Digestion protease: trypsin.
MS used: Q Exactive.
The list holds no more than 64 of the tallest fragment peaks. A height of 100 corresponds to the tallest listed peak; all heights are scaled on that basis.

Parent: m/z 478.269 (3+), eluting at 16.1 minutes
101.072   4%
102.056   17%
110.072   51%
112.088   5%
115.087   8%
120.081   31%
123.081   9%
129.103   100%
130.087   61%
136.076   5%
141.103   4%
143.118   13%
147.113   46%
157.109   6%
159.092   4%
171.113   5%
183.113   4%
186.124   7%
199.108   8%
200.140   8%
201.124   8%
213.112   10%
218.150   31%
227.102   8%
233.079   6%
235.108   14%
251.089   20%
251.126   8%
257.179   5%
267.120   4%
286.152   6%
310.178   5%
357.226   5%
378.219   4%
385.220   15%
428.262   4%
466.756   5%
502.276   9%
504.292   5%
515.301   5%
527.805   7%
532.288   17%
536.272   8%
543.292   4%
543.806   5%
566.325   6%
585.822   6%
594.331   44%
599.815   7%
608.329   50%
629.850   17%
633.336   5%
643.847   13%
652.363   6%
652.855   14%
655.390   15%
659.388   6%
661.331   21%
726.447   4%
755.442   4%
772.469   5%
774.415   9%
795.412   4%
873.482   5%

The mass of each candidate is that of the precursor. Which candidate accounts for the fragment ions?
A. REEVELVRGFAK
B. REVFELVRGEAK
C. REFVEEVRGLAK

B; REVFELVRGEAK. b and y ions matched to peaks: 6 for A, 14 for B and 8 for C.

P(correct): 99%
Fragment assignments: {"102.056": "imm(E)", "112.088": "imm(R-17)", "120.081": "imm(F)", "129.103": "y1-18", "130.087": "y1-17", "147.113": "y1", "200.140": "y2-18", "201.124": "y2-17", "218.150": "y2", "286.152": "b2", "357.226": "a3", "385.220": "b3", "504.292": "a4", "515.301": "b8^2", "532.288": "b4", "543.292": "y5-17", "543.806": "b9^2", "599.815": "b10-17^2", "608.329": "b10^2", "629.850": "y11-18^2", "633.336": "a5", "643.847": "b11^2", "659.388": "y6", "661.331": "b5", "755.442": "y7-17", "772.469": "y7", "774.415": "b6", "873.482": "b7"}